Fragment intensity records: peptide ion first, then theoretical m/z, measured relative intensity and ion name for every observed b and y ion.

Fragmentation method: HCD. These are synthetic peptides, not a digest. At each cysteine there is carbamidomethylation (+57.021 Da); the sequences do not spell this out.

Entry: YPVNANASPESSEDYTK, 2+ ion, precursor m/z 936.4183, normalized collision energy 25
1725.7239 0.030 = b16
1624.6761 0.060 = b15
1611.7133 0.210 = y15
1512.6449 0.570 = y14
1461.6128 0.170 = b14
1398.6019 0.270 = y13
1346.5859 0.060 = b13
1327.5648 0.520 = y12
1213.5219 0.330 = y11
1142.4847 0.760 = y10
1130.5112 0.030 = b11
1055.4528 1.000 = y9
1043.4792 0.080 = b10
958.4000 0.030 = y8
854.8867 0.680 = y16^2
829.3574 0.160 = y7
817.3839 0.260 = b8
806.3603 0.080 = y15^2
756.8260 0.030 = y14^2
742.3254 0.080 = y6
730.3519 0.210 = b7
659.3148 0.150 = b6
655.2933 0.070 = y5
545.2719 0.220 = b5
526.2507 0.110 = y4
474.2347 0.130 = b4
411.2238 0.190 = y3
360.1918 0.230 = b3
261.1234 0.290 = b2
248.1605 0.170 = y2
147.1128 0.100 = y1

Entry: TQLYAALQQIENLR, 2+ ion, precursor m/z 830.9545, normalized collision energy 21
1486.7900 0.140 = b13
1431.7954 0.490 = y12
1373.7059 0.160 = b12
1318.7114 0.660 = y11
1259.6631 0.120 = b11
1155.6481 0.780 = y10
1130.6205 0.230 = b10
1084.6110 0.810 = y9
1017.5364 0.210 = b9
1013.5738 0.710 = y8
900.4897 1.000 = y7
889.4778 0.190 = b8
772.4312 0.500 = y6
761.4192 0.400 = b7
716.4014 0.510 = y12^2
659.8593 0.090 = y11^2
648.3351 0.330 = b6
644.3726 0.300 = y5
577.2980 0.360 = b5
531.2885 0.500 = y4
506.2609 0.240 = b4
402.2459 0.290 = y3
343.1976 0.710 = b3
288.2030 0.220 = y2
230.1135 0.700 = b2
175.1190 0.280 = y1

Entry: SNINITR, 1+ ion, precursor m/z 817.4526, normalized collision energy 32
616.3777 0.090 = y5
542.2933 0.410 = b5
503.2936 0.120 = y4
429.2092 1.000 = b4
315.1663 0.640 = b3
276.1666 0.190 = y2
202.0822 0.780 = b2
175.1190 0.930 = y1